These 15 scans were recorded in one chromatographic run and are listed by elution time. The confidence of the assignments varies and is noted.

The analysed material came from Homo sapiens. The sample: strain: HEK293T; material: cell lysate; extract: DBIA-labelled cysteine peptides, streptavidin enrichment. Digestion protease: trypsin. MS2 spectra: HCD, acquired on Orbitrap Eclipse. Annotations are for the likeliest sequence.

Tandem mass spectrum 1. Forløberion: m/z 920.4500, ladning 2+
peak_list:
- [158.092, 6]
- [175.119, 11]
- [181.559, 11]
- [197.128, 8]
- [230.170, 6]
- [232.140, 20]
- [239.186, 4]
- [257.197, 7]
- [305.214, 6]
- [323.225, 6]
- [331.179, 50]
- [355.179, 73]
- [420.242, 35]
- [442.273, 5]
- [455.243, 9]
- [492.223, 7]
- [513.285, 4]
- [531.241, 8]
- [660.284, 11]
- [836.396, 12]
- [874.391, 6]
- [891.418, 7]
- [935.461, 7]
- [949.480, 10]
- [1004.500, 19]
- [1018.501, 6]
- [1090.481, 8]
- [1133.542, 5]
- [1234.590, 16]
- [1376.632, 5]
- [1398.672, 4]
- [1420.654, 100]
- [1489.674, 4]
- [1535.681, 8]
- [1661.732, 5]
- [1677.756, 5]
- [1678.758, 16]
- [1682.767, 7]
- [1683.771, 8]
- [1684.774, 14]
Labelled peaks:
* 158.092 = y1-NH3
* 175.119 = y1
* 232.140 = y2
* 305.214 = intact tag
* 420.242 = b1
* 1133.542 = y11
* 1234.590 = y12
* 1420.654 = y14
Best match: [TMTpro]-DGETSLVTGEADEGR - strong, 90%
Calculated mass: 1838.8819 Da

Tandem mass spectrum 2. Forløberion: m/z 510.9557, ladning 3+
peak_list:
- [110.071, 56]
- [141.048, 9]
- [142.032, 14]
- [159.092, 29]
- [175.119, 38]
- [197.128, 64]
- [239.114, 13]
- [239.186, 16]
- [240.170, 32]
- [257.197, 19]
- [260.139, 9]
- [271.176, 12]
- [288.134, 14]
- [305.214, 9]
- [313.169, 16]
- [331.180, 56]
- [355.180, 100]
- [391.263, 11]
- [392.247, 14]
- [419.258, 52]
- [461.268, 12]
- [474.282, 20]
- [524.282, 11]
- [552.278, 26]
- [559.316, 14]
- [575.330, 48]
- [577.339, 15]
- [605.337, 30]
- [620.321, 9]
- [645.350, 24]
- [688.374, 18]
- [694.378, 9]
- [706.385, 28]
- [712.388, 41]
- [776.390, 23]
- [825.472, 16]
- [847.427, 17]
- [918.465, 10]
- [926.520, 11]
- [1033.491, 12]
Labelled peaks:
* 110.071 = immonium H
* 159.092 = immonium W
* 175.119 = y1
* 239.114 = internal HT
* 260.139 = internal WT-CO
* 271.176 = y2-NH3
* 288.134 = internal WT
* 305.214 = intact tag
* 391.263 = a1
* 419.258 = b1
* 474.282 = y3
* 575.330 = y4
* 577.339 = a2
* 605.337 = b2
* 688.374 = b3-H2O
* 694.378 = y5-H2O
* 706.385 = b3
* 712.388 = y5
* 825.472 = y6
* 926.520 = y7
Best match: [TMTpro]-NWTIHTWIR - very strong, 99%
Calculated mass: 1529.8428 Da

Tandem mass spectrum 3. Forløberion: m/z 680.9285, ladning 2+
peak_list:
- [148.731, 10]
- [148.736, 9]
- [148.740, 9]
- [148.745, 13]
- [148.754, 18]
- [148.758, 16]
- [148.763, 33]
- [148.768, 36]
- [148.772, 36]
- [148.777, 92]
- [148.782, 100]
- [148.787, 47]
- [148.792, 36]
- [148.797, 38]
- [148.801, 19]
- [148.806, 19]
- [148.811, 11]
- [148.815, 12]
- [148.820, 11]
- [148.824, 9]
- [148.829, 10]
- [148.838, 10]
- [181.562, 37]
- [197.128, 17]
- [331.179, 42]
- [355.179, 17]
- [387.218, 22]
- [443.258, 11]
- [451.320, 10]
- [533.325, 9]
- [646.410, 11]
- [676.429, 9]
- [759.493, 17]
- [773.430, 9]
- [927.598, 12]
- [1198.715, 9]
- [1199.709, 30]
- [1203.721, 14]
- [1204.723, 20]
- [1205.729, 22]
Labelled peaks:
* 533.325 = b2
* 646.410 = b3
* 759.493 = b4
* 927.598 = y9
Best match: [TMTpro]-EVLLVALGSR - strong, 90%
Calculated mass: 1359.8410 Da

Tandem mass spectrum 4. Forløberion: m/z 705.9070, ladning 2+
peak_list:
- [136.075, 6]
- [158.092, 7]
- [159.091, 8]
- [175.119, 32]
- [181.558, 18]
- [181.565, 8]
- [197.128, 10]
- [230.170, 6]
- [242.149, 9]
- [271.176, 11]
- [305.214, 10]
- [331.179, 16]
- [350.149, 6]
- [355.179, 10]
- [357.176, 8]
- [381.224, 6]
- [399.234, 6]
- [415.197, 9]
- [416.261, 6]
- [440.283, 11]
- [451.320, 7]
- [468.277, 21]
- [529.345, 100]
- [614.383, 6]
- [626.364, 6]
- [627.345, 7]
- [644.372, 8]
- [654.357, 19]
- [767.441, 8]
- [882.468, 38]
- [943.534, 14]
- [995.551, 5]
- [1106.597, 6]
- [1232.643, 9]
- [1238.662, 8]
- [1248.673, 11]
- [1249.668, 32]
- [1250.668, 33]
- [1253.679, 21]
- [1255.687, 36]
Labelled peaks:
* 136.075 = immonium Y
* 158.092 = y1-NH3
* 159.091 = immonium W
* 175.119 = y1
* 242.149 = internal IQ
* 271.176 = y2-NH3
* 305.214 = intact tag
* 357.176 = internal DIQ
* 399.234 = y3-NH3
* 415.197 = internal WID
* 416.261 = y3
* 440.283 = a1
* 468.277 = b1
* 529.345 = y4
* 626.364 = a2
* 627.345 = y5-NH3
* 644.372 = y5
* 654.357 = b2
* 767.441 = b3
* 882.468 = b4
* 943.534 = y7
* 995.551 = b5
Best match: [TMTpro]-YWIDIQLR - very strong, 99%
Calculated mass: 1409.7992 Da

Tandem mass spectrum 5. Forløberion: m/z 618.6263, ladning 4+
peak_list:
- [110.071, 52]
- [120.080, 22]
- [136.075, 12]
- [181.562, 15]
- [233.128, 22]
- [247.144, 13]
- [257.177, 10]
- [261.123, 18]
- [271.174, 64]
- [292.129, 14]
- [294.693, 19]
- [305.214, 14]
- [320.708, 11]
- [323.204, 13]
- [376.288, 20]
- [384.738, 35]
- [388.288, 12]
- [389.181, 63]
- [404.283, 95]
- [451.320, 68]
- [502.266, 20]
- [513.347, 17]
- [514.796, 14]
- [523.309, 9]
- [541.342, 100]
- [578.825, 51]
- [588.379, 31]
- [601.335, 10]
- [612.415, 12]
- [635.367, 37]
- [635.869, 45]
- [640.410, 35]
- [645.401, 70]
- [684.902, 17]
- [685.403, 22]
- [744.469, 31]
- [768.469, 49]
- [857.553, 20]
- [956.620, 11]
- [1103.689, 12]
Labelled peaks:
* 110.071 = immonium H
* 120.080 = immonium F
* 136.075 = immonium Y
* 233.128 = internal PY-CO
* 247.144 = internal VF
* 261.123 = internal PY
* 271.174 = b2++
* 292.129 = internal YQ
* 294.693 = y2++
* 305.214 = intact tag
* 320.708 = b3++
* 323.204 = y3++
* 376.288 = a1
* 384.738 = b4++
* 389.181 = internal QPY
* 404.283 = b1
* 451.320 = y1
* 502.266 = internal PYQI
* 513.347 = a2
* 514.796 = b6++
* 541.342 = b2
* 578.825 = b7++
* 588.379 = y2
* 601.335 = internal PYQIV
* 612.415 = a3
* 635.367 = b8++
* 635.869 = b8++ M+1
* 640.410 = b3
* 645.401 = y3
* 684.902 = b9++
* 685.403 = b9++ M+1
* 744.469 = y4
* 768.469 = b4
* 857.553 = y5
* 956.620 = y6
* 1103.689 = y7
Best match: [TMTpro]-VHVQPYQIVFVLVGHK[TMTpro] - very strong, 99%
Calculated mass: 2470.4710 Da

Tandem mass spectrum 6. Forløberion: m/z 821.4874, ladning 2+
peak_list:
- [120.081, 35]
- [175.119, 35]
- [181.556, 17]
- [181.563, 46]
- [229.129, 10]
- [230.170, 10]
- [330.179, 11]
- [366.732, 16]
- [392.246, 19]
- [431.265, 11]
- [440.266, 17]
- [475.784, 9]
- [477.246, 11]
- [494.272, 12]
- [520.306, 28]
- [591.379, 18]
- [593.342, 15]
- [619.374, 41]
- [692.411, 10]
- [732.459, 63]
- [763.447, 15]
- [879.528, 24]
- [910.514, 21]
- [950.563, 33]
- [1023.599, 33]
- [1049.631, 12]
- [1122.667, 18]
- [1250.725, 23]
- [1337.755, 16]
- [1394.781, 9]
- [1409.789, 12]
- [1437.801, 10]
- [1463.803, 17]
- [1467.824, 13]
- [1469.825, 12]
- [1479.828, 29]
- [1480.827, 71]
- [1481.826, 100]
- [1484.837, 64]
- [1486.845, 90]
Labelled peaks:
* 120.081 = immonium F
* 175.119 = y1
* 229.129 = y2-NH3
* 330.179 = y3-NH3
* 392.246 = b1
* 431.265 = internal VLFA
* 477.246 = y4-NH3
* 494.272 = y4
* 520.306 = b2
* 591.379 = a3
* 593.342 = y5
* 619.374 = b3
* 692.411 = y6
* 732.459 = b4
* 763.447 = y7
* 879.528 = b5
* 910.514 = y8
* 950.563 = b6
* 1023.599 = y9
* 1049.631 = b7
* 1122.667 = y10
* 1250.725 = y11
Best match: [TMTpro]-SQVLFAVVFTAR - very strong, 99%
Calculated mass: 1640.9575 Da

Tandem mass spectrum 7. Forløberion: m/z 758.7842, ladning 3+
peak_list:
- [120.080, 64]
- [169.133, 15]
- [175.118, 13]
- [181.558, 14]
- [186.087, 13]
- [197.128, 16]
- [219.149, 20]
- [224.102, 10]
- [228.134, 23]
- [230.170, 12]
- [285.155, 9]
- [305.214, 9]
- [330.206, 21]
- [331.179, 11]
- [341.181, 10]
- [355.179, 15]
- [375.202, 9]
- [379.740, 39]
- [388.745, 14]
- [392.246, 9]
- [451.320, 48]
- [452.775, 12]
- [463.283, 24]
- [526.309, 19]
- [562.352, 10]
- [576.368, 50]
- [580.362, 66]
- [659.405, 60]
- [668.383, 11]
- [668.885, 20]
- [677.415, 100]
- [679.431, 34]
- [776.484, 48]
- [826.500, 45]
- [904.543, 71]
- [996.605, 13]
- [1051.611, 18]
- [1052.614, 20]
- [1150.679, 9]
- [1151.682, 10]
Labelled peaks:
* 120.080 = immonium F
* 186.087 = internal QG
* 228.134 = internal VQ
* 285.155 = internal VQG
* 305.214 = intact tag
* 375.202 = internal VQF
* 392.246 = b1
* 451.320 = y1
* 463.283 = b2
* 562.352 = y2-H2O
* 576.368 = b3
* 580.362 = y2
* 659.405 = b4-H2O
* 677.415 = b4
* 679.431 = y3
* 776.484 = b5
* 826.500 = y4
* 904.543 = b6
* 996.605 = y6
* 1051.611 = b7
* 1052.614 = b7 M+1
* 1150.679 = b8
* 1151.682 = b8 M+1
Best match: [TMTpro]-SALTVQFVQGIFVEK[TMTpro] - very strong, 99%
Calculated mass: 2273.3280 Da

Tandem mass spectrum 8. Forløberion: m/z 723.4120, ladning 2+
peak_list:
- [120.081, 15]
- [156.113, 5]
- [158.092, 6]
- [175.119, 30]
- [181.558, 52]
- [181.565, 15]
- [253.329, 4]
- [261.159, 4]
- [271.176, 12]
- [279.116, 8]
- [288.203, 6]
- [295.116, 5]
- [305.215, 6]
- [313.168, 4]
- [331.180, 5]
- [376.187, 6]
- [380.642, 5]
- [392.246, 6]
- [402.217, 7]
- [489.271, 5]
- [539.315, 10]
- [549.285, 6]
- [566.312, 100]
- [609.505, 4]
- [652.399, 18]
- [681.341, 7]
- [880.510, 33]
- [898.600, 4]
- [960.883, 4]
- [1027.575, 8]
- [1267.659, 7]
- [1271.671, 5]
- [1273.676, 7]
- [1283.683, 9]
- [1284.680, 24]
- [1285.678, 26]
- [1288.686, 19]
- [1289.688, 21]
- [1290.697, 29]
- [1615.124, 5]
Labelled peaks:
* 120.081 = immonium F
* 158.092 = y1-NH3
* 175.119 = y1
* 261.159 = internal FL
* 271.176 = y2-NH3
* 279.116 = internal FM
* 288.203 = y2
* 305.215 = intact tag
* 376.187 = internal LDF
* 392.246 = b1
* 402.217 = y3-NH3
* 489.271 = internal FLLD
* 539.315 = b2
* 549.285 = y4-NH3
* 566.312 = y4
* 652.399 = b3
* 681.341 = y5
* 880.510 = b5
* 1027.575 = b6
Best match: [TMTpro]-SFLLDFMLR - weak, 50%; alternatively [TMTpro]-SFILDFMLR - weak, 50%

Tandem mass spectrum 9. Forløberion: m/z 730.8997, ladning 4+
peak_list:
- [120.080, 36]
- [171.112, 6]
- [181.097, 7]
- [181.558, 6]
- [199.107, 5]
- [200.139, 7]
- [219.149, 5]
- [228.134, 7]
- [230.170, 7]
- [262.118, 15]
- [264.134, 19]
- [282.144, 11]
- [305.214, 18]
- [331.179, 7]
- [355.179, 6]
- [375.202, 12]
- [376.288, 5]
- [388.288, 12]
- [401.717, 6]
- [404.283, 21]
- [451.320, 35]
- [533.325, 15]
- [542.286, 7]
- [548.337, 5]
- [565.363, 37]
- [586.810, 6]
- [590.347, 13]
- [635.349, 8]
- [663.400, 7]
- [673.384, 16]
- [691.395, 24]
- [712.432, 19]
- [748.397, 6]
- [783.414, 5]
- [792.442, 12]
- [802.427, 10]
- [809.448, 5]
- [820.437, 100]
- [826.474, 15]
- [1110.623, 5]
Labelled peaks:
* 120.080 = immonium F
* 171.112 = internal PT-CO
* 181.097 = internal PT-H2O
* 199.107 = internal PT
* 200.139 = internal NL-CO
* 228.134 = internal NL
* 262.118 = internal FN
* 305.214 = intact tag
* 375.202 = internal FNL
* 376.288 = a1
* 404.283 = b1
* 451.320 = y1
* 533.325 = b2
* 548.337 = y2-NH3
* 565.363 = y2
* 590.347 = b3
* 663.400 = a4
* 673.384 = b4-H2O
* 691.395 = b4
* 712.432 = y3
* 792.442 = y11++
* 802.427 = b5-H2O
* 809.448 = y4-NH3
* 820.437 = b5
* 826.474 = y4
* 1110.623 = y7
Best match: [TMTpro]-VEGTEPTTAFNLFVGNLNFNK[TMTpro] - very strong, 99%
Calculated mass: 2919.5628 Da

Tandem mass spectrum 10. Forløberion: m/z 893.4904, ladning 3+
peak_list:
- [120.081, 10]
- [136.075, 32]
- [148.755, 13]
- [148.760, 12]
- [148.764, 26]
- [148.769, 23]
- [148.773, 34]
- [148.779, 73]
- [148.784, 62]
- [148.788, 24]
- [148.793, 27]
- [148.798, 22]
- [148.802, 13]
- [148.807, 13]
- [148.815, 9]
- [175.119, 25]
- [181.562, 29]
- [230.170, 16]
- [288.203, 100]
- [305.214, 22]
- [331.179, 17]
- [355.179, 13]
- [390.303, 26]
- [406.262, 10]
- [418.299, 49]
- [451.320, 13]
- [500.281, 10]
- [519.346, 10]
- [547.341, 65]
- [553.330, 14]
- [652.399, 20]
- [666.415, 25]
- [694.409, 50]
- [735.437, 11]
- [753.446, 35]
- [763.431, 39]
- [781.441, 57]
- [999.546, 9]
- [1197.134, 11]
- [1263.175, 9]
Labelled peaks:
* 120.081 = immonium F
* 136.075 = immonium Y
* 175.119 = y1
* 288.203 = y2
* 305.214 = intact tag
* 406.262 = b1
* 500.281 = y4
* 553.330 = b2
* 652.399 = b3
* 735.437 = b4-H2O
* 753.446 = b4
* 999.546 = b6-H2O
Best match: [TMTpro]-TFVTYTVYVSMIALERPDLR - strong, 90%
Calculated mass: 2677.4474 Da

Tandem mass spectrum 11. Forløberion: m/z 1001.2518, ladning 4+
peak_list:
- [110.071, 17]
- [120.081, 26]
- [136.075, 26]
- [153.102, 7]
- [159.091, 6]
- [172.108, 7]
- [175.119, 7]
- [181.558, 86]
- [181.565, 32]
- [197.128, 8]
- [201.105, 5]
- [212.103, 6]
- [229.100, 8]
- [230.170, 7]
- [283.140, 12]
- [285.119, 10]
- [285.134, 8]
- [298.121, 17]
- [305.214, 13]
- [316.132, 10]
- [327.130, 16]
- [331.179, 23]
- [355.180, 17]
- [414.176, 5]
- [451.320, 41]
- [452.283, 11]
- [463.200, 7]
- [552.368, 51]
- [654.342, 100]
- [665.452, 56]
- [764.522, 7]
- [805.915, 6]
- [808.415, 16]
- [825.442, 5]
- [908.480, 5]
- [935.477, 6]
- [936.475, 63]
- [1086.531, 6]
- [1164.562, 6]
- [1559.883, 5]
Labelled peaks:
* 110.071 = immonium H
* 120.081 = immonium F
* 136.075 = immonium Y
* 201.105 = internal PM-CO
* 212.103 = internal PN
* 229.100 = internal PM
* 283.140 = internal PGQ
* 285.134 = internal FH
* 298.121 = internal PMS-H2O
* 305.214 = intact tag
* 316.132 = internal PMS
* 327.130 = internal PND
* 414.176 = internal EFH
* 451.320 = y1
* 452.283 = b1
* 463.200 = internal PMSF
* 552.368 = y2
* 654.342 = b3
* 665.452 = y3
* 764.522 = y4
* 808.415 = b5
* 908.480 = a6
* 936.475 = b6
* 1164.562 = b8
Best match: [TMTpro]-FSDPGQPMSFVLEFHFEPNDYFTNSVLTK[TMTpro] - strong, 90%
Calculated mass: 4000.9843 Da

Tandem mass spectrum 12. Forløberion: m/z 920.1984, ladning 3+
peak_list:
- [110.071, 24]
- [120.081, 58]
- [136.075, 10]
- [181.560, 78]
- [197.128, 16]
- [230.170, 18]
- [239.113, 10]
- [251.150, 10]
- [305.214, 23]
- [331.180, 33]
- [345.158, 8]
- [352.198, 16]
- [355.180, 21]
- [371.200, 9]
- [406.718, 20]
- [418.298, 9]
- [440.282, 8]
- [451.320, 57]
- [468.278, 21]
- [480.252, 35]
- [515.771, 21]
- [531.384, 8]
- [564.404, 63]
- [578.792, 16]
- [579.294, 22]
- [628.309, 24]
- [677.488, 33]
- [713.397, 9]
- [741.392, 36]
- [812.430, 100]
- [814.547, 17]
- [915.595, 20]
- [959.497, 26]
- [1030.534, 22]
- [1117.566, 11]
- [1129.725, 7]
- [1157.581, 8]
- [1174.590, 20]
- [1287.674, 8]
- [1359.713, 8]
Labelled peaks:
* 110.071 = immonium H
* 120.081 = immonium F
* 136.075 = immonium Y
* 239.113 = internal TH
* 251.150 = internal HL
* 305.214 = intact tag
* 345.158 = internal C[Carbamidomethyl]LA
* 352.198 = internal ITH
* 440.282 = a1
* 451.320 = y1
* 468.278 = b1
* 564.404 = y2
* 628.309 = b2
* 677.488 = y3
* 713.397 = a3
* 741.392 = b3
* 812.430 = b4
* 814.547 = y4
* 915.595 = y5
* 959.497 = b5
* 1030.534 = b6
* 1117.566 = b7
* 1129.725 = y7
* 1174.590 = b8
* 1287.674 = b9
Best match: [TMTpro]-YC[Carbamidomethyl]LAFASGLAATVTITHLLK[TMTpro] - very strong, 99%
Calculated mass: 2757.5748 Da

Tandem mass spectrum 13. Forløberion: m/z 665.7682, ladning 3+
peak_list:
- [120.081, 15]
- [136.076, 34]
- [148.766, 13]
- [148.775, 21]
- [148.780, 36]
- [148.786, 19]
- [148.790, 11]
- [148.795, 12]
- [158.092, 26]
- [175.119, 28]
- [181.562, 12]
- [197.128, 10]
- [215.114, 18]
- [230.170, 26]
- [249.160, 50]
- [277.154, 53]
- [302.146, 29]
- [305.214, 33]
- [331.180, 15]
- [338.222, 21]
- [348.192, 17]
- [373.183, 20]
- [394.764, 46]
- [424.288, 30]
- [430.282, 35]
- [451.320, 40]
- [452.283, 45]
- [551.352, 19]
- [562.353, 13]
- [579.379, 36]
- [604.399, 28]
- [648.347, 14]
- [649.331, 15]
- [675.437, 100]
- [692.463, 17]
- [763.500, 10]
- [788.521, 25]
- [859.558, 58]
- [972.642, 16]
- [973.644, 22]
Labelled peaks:
* 120.081 = immonium F
* 305.214 = intact tag
* 338.222 = y3-NH3++
* 451.320 = y1
* 562.353 = y2-NH3
* 579.379 = y2
* 604.399 = b3
* 675.437 = b4
* 692.463 = y3
* 763.500 = y4
* 788.521 = b5
* 859.558 = b6
* 972.642 = b7
Best match: [TMTpro]-SLVALALIFAIQK[TMTpro] - very strong, 99%
Calculated mass: 1994.2789 Da

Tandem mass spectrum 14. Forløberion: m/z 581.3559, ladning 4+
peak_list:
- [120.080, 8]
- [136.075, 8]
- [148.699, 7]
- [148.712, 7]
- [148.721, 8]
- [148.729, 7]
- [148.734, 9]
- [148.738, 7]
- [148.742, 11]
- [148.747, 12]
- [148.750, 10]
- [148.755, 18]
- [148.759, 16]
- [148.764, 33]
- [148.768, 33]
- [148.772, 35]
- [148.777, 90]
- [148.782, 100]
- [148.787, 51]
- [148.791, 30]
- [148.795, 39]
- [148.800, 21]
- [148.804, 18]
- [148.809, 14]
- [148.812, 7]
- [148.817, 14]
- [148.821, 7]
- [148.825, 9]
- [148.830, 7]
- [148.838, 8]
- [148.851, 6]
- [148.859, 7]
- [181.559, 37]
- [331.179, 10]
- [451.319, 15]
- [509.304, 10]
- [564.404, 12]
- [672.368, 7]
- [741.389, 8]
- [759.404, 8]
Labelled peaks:
* 120.080 = immonium F
* 136.075 = immonium Y
* 451.319 = y1
* 509.304 = b2
* 564.404 = y2
* 672.368 = b3
* 741.389 = b4-H2O
* 759.404 = b4
Best match: [TMTpro]-GFYSVETFLLLLALK[TMTpro] - strong, 90%
Calculated mass: 2321.3896 Da

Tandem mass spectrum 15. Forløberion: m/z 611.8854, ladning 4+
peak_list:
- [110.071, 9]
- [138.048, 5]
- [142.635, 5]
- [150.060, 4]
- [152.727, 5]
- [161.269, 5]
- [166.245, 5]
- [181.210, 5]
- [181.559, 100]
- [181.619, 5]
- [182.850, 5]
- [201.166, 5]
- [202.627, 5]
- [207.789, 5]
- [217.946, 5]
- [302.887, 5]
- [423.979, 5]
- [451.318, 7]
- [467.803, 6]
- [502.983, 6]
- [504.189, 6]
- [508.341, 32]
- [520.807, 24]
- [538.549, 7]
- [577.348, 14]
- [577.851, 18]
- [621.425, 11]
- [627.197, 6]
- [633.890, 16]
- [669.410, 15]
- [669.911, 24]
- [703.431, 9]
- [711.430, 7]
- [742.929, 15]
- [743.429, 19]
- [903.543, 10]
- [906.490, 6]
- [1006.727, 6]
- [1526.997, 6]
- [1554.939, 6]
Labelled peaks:
* 110.071 = immonium H
* 451.318 = y1
* 508.341 = y2
* 520.807 = b7++
* 577.348 = b8++
* 577.851 = b8++ M+1
* 621.425 = y3
* 633.890 = b9++
* 669.410 = b10++
* 669.911 = b10++ M+1
* 703.431 = b4
* 742.929 = b11++
* 743.429 = b11++ M+1
* 903.543 = b6
Best match: [TMTpro]-ILGDLSHLLAM[Oxidation]ILLLGK[TMTpro] - very strong, 99%
Calculated mass: 2443.5097 Da